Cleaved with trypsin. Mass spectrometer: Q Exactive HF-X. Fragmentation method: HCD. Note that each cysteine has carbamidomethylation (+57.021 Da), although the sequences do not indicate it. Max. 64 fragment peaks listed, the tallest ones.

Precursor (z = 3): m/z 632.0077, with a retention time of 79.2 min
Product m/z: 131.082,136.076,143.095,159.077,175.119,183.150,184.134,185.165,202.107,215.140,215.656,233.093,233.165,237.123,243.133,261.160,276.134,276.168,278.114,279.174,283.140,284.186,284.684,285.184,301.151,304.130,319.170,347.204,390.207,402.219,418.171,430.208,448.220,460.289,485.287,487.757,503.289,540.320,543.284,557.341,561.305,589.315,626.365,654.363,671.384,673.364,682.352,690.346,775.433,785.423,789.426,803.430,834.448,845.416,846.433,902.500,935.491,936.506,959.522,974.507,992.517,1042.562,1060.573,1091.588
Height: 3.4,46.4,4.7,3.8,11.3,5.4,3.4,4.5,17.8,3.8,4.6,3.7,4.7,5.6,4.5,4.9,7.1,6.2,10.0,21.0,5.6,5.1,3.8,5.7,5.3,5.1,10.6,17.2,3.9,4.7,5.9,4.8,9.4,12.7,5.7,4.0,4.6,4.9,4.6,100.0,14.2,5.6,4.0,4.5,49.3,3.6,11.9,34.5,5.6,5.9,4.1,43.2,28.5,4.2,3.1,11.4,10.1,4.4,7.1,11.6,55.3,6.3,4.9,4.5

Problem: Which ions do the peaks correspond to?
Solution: 175.119 y1 | 276.168 y2 | 347.204 y3 | 460.289 y4 | 557.341 y5 | 279.174 y5²⁺ | 671.384 y6 | 834.448 y7 | 935.491 y8 | 992.517 y9 | 1091.588 y10 | 301.151 b3 | 448.220 b4 | 561.305 b5 | 690.346 b6 | 803.430 b7 | 402.219 b7²⁺ | 902.500 b8 | 959.522 b9 | 1060.573 b10 | 540.320 y5-NH3 | 654.363 y6-NH3 | 974.507 y9-H2O | 487.757 y9-H2O²⁺ | 283.140 b3-H2O | 430.208 b4-H2O | 785.423 b7-H2O | 1042.562 b10-H2O | 775.433 a7 | 131.082 int GT-CO | 159.077 int GT | 215.140 int IE-CO | 233.165 int FI-CO | 243.133 int IE | 261.160 int FI | 278.114 int YN | 503.289 int FIEL | 136.076 imm. Y

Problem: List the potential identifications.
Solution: DGKFIELVGTYNPLATR, probability 0.99

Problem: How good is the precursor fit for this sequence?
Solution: The mass error is +0.9 ppm, as the calculated m/z is 632.0071.

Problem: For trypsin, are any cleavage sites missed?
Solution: The sequence shows 1: after K3.